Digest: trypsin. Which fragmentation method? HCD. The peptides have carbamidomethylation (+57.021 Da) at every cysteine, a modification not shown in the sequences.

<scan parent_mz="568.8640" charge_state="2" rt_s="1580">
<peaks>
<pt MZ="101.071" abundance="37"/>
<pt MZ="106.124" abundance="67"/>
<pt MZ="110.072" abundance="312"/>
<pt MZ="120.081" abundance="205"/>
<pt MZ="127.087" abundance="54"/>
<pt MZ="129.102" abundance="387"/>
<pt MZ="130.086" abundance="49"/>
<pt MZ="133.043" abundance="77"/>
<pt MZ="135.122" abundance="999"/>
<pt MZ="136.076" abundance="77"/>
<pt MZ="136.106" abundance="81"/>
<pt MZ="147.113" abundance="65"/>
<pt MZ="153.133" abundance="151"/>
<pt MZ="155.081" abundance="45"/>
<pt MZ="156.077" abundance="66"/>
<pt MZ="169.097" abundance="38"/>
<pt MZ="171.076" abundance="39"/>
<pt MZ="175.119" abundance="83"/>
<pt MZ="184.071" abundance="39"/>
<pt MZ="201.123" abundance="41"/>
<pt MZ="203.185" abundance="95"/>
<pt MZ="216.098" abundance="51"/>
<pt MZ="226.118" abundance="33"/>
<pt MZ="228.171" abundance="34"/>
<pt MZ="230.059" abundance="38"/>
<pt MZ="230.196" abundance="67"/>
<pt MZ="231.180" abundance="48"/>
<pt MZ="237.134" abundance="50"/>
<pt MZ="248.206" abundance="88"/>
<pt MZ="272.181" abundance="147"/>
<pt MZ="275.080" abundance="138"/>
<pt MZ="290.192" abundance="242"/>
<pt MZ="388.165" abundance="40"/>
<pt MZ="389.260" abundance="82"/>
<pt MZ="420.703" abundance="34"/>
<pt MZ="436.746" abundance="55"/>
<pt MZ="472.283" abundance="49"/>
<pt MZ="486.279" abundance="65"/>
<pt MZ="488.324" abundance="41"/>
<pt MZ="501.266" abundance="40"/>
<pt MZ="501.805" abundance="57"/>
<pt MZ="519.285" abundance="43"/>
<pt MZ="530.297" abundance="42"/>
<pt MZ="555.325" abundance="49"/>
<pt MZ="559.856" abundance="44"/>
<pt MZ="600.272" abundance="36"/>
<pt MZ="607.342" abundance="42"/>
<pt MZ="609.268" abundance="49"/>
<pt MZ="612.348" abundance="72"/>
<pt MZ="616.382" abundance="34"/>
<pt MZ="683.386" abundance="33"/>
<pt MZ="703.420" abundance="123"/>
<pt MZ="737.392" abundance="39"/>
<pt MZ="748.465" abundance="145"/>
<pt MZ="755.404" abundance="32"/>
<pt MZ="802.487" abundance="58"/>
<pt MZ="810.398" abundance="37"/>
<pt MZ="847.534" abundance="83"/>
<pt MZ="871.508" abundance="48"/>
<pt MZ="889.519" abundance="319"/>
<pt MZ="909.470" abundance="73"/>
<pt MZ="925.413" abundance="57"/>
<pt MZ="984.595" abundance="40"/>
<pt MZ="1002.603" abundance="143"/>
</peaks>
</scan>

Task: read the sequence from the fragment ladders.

The precursor at m/z 568.8640, charge 2+, has a neutral mass of 1135.713 Da.

y ions: C-terminus first, starting mass water plus a proton (19.018):
y1 153.133: +134.115 = K(+6.02)
y2 290.192: +137.059 = H
y3 389.260: +99.068 = V
y4 488.324: +99.064 = V
y5 616.382: +128.058 = Q
y6 703.420: +87.038 = S
y7 802.487: +99.067 = V
y8 889.519: +87.032 = S
y9 1002.603: +113.084 = L/I
From the last y ion up to MH+: 134.12 = K(+6.02)

b series (read from the N-terminus; start 1.007, a proton):
b(n) 248.206: +247.199 = a gap of unknown composition
b(n) 748.465: +500.259 = a gap of unknown composition
b(n) 847.534: +99.069 = V
b(n) 984.595: +137.061 = H
Step from the final b ion to the whole peptide (MH+ - H2O): 134.12 = K(+6.02)

The matched sequence, K(+6)LSVSQVVHK(+6), has a theoretical mass of 1135.712 Da. The ladders do not distinguish L from I.

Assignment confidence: 99%
Explained peaks: 101.071 immonium Q, 110.072 immonium H, 135.122 y1-H2O, 136.106 y1-NH3, 153.133 y1, 230.196 b2-H2O, 231.180 b2-NH3, 248.206 b2, 272.181 y2-H2O, 290.192 y2, 389.260 y3, 436.746 y8-NH3++, 488.324 y4, 501.805 y9++, 559.856 precursor-H2O++, 616.382 y5, 703.420 y6, 748.465 b7, 802.487 y7, 847.534 b8, 871.508 y8-H2O, 889.519 y8, 984.595 b9, 1002.603 y9